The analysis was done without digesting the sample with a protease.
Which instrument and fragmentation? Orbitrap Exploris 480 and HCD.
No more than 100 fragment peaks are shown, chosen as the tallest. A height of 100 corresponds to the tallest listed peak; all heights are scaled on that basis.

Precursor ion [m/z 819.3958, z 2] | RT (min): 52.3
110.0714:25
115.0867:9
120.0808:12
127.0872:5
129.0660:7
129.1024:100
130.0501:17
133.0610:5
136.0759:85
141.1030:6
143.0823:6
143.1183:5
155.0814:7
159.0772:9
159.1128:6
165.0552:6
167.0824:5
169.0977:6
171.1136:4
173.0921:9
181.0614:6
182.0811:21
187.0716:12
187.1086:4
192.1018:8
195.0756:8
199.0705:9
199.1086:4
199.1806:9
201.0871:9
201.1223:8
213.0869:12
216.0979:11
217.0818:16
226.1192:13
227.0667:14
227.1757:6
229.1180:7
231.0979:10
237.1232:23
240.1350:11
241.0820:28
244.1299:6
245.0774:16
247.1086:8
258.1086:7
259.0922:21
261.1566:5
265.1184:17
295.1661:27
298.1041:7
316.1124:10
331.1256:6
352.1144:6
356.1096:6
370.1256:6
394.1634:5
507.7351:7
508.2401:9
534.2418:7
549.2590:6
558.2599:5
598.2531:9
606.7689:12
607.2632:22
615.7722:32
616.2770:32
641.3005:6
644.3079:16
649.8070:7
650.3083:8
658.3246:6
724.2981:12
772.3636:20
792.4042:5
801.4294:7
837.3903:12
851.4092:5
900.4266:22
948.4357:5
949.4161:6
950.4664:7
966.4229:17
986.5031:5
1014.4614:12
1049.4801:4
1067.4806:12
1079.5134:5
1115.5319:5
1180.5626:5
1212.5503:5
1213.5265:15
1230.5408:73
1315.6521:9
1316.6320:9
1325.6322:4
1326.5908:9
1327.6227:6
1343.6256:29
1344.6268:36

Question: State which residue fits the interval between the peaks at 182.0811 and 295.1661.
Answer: gap=113.0850; residue=leucine or isoleucine (L/I); residue mass=113.0841

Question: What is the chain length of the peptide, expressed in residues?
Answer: Residue count: 13.

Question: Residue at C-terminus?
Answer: Tyrosine (Y)

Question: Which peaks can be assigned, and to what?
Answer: 110.0714 = immonium H, 136.0759 = immonium Y, 182.0811 = y1, 237.1232 = a2, 247.1086 = b2-H2O, 265.1184 = b2, 295.1661 = y2, 331.1256 = NTD internal, 394.1634 = b3, 507.7351 = b8++, 549.2590 = b9-H2O++, 558.2599 = b9++, 606.7689 = b10-H2O++, 607.2632 = b10-NH3++, 615.7722 = b10++, 616.2770 = b10++ isotope, 644.3079 = b5, 772.3636 = b6, 900.4266 = b7, 1014.4614 = b8, 1213.5265 = b10-NH3, 1230.5408 = b10, 1325.6322 = b11-H2O, 1326.5908 = b11-NH3, 1343.6256 = b11, 1344.6268 = b11 isotope

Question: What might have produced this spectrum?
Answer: YTELHQQNTDLIY
Reliability: confident, 99%